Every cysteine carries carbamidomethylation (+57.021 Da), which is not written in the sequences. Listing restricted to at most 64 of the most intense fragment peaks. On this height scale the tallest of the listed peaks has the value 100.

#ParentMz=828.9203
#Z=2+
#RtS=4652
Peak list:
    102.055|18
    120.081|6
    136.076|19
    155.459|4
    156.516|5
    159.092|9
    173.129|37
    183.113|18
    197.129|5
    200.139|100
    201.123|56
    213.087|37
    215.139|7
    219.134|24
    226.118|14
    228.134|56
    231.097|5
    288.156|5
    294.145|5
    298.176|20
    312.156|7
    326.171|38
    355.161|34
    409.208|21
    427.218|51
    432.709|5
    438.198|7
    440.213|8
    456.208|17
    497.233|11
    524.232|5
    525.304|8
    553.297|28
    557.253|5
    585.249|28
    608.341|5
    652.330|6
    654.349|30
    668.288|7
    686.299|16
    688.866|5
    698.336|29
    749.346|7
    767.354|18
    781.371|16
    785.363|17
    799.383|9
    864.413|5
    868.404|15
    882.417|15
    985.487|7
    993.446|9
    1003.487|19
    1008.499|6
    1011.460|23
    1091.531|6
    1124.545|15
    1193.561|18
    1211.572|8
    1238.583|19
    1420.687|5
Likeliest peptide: NLPDITPQETEISLS, near certain, 99%
Precursor error: +0.4 ppm
Share of listed intensity explained: 57%
Bond coverage: 7 of 14
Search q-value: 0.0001
Precursor neutral mass: 1655.826 Da
Order not shown by the fragments: N1-L2, P3-D4, P7-E9, T10-E11, I12-S13, L14-S15
Marked peaks: immonium E = 102.055, a(2) = 200.139, y(2)-H2O = 201.123, y(2) = 219.134, b(2) = 228.134, y(3)-H2O = 288.156, internal LPD = 326.171, internal PQE = 355.161, internal PDIT = 427.218, b(4) = 440.213, internal TPQE = 456.208, a(5) = 525.304, b(5) = 553.297, internal PQETE = 585.249, internal PDITPQ = 652.330, b(6) = 654.349, internal PQETEI = 698.336, y(9)-H2O = 985.487, y(9) = 1003.487, b(9) = 1008.499, b(10)-H2O = 1091.531, b(11) = 1238.583, b(13)-H2O = 1420.687

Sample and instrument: The sample was prepared from Mus musculus. Recorded for this sample: strain: mHippoE-2; material: hippocampal cell line lysate; extract: RNA pulldown, streptavidin-agarose, biotin elution. The protease used was trypsin. Spectra from Q Exactive HF.